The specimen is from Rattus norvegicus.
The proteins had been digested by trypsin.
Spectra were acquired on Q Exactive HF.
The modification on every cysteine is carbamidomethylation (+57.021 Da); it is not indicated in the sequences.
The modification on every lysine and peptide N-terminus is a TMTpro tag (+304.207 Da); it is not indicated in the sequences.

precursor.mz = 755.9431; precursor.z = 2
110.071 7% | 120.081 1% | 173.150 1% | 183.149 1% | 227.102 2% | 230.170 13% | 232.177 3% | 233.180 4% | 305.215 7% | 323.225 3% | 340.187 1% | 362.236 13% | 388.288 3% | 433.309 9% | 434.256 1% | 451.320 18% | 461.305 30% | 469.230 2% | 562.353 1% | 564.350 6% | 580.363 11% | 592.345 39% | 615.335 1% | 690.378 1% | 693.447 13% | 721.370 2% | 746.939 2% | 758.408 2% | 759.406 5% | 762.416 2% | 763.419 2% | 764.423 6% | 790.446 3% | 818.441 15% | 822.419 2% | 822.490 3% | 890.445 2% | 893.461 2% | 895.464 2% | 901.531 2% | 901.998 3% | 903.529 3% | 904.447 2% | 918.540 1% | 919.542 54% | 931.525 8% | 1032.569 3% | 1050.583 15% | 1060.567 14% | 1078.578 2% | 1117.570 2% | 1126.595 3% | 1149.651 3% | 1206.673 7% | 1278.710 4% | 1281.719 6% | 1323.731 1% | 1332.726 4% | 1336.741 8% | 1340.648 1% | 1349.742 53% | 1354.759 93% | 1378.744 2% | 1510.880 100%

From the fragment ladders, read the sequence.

A precursor at m/z 755.9431 with charge 2+ means a neutral mass of 1509.872 Da.

Beginning at water plus a proton (19.018), read the y ions from the C-terminus:
y1 451.320: +432.302 = K(+304.21)
y2 580.363: +129.043 = E
y3 693.447: +113.084 = L/I
y4 822.490: +129.043 = E
y5 919.542: +97.052 = P
y6 1050.583: +131.041 = M
y7 1149.651: +99.068 = V
Gap from the last y ion to MH+: 361.23 = G with the terminal +304.21

b series read N-terminus first; origin at a proton (1.007):
b1 362.236: +361.229 = G with the terminal +304.21
b2 461.305: +99.069 = V
b3 592.345: +131.040 = M
b5 818.441: +226.096 = maybe E + P; order not shown
b6 931.525: +113.084 = L/I
b7 1060.567: +129.042 = E
Step from the final b ion to the whole peptide (MH+ - H2O): 432.30 = K(+304.21)

Matched to GVMPELEK, 1509.872 Da calc. Caveat: nothing in these steps tells L from I.

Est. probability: 0.99
Peak labels:
ion	m/z
y1	451.32
y2	580.36
y3	693.45
y4	822.49
y5	919.54
y6	1050.58
y7	1149.65
b1	362.24
b2	461.31
b3	592.35
b5	818.44
b6	931.53
b7	1060.57
y2-H2O	562.35
y5-H2O	901.53
y6-H2O	1032.57
a2	433.31
a3	564.35
a5	790.45
a6	903.53
precursor-H2O²⁺	746.94
precursor	1510.88
int PE	227.10
int PEL	340.19
int PELE	469.23
intact tag	305.22